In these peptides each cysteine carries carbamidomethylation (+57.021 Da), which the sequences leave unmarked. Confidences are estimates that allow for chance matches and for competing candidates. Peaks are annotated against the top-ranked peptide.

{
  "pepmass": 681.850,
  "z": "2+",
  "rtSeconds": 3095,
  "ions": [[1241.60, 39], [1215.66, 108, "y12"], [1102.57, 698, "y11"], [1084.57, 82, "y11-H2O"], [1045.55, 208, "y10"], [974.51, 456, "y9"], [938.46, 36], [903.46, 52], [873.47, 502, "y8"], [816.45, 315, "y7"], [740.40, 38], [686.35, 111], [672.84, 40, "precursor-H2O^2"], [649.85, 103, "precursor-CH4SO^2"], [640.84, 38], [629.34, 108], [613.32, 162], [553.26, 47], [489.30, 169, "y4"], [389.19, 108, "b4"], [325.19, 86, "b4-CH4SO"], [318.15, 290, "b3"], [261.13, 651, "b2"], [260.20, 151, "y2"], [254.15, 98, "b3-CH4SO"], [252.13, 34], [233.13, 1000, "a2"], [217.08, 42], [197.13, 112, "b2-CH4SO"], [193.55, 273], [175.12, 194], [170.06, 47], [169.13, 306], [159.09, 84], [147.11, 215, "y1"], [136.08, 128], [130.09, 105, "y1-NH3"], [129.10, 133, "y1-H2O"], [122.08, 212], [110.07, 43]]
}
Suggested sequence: M[Oxidation]LGATGPTETQIK - 99%
PTMs: oxidation on M1 | Chemical formula: C57H99N15O21S | Bond coverage: 9 of 12 | Protein match: Protein Z-dependent protease inhibitor (SERPINA10, Q9UK55) | Location: 113-125 | Taxon: Homo sapiens | Residues whose order the peaks leave open: P7-E9, T10-Q11

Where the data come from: The analysed material came from Homo sapiens. Experimental condition: extract: depleted plasma, basic reversed-phase peptide fraction; fraction: 3. Fragmented by HCD.